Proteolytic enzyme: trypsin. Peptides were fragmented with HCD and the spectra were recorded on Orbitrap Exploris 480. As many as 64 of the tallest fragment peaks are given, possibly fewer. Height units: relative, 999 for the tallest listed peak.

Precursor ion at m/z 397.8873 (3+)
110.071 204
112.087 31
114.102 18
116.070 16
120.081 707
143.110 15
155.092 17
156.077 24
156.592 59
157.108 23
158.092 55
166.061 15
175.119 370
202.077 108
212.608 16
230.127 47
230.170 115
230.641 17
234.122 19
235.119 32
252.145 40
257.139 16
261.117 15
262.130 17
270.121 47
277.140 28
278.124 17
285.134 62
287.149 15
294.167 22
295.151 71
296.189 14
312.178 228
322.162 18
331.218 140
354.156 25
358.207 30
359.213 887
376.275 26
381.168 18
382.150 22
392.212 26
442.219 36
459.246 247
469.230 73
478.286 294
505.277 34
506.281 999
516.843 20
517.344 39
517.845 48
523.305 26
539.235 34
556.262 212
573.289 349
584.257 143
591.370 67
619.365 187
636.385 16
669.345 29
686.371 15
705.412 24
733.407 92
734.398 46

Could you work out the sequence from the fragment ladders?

The precursor ion at m/z 397.8873 carries charge 3+, so its neutral mass is 1190.640 Da.

y-ion series, C-terminus onward, starting at 19.018 (water plus a proton):
y1 175.119: +156.101 = R
y2 312.178: +137.059 = H
y3 459.246: +147.068 = F
y4 573.289: +114.043 = N
y5 686.371: +113.082 = L/I
From: last y ion; to: whole peptide (MH+); difference: 505.28 = a gap that could be E + F, after taking off the terminal +229.16

b ladder, read from the N-terminal end, beginning with a proton (1.007):
b1 359.213: +358.206 = E with the terminal +229.16
b2 506.281: +147.068 = F
b3 619.365: +113.084 = L/I
b4 733.407: +114.042 = N
From the final b ion to the full peptide (MH+, water subtracted): 440.23 = residues left unassigned

[TMT6plex]-EFINFHR is the matched peptide, and its calculated mass is 1190.640 Da. Note that the steps do not separate L from I.

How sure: firm, 99%
Interpreted peaks:
175.12 → y1
312.18 → y2
156.59 → y2++
459.25 → y3
230.13 → y3++
573.29 → y4
287.15 → y4++
686.37 → y5
359.21 → b1
506.28 → b2
619.37 → b3
733.41 → b4
157.11 → y1-H2O
158.09 → y1-NH3
294.17 → y2-H2O
295.15 → y2-NH3
442.22 → y3-NH3
556.26 → y4-NH3
669.35 → y5-NH3
331.22 → a1
478.29 → a2
591.37 → a3
705.41 → a4
392.21 → parent-NH3+++
257.14 → internal-FH-CO
285.13 → internal-FH
110.07 → imm H
112.09 → imm R-NH3
120.08 → imm F
230.17 → cleaved tag